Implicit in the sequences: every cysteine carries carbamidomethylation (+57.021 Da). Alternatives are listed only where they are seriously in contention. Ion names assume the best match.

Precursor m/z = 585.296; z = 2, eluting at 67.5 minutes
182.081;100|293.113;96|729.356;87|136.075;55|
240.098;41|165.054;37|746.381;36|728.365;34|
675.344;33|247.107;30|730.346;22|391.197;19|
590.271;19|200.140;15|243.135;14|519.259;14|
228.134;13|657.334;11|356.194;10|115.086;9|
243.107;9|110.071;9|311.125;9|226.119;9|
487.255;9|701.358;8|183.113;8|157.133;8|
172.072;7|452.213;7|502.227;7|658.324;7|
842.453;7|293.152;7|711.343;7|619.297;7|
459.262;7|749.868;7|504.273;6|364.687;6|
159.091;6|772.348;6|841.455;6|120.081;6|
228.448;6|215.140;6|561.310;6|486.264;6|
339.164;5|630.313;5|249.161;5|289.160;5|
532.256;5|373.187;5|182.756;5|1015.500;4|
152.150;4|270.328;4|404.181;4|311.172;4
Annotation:
* 182.081 = y1
* 293.113 = y2-H2O
* 729.356 = b7-NH3
* 136.075 = immonium Y
* 746.381 = b7
* 728.365 = b7-H2O
* 675.344 = b6
* 391.197 = b3
* 200.140 = a2
* 243.135 = int(LE)
* 228.134 = b2
* 657.334 = b6-H2O
* 356.194 = int(IGNA)
* 243.107 = int(GNA)
* 311.125 = y2
* 487.255 = b4-NH3
* 172.072 = int(GN)
* 658.324 = b6-NH3
* 842.453 = b8-NH3
* 504.273 = b4
* 841.455 = b8-H2O
* 215.140 = int(LE-CO)
* 561.310 = b5
* 486.264 = b4-H2O
* 373.187 = b3-H2O
Peptide: QVYIGNALEY (prob. 0.99)
Intensity explained: 64%
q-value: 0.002
Measured neutral mass: 1168.577 Da
Cleavage: one end was not made by the enzyme

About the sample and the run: Sampled organism(s): Rattus norvegicus. Conditions of this sample: material: decellularized polycaprolactone fiber reinforced biotube. Digestion of the proteins employed trypsin. The fragmentation method was HCD, and the measurements were made on Orbitrap Fusion.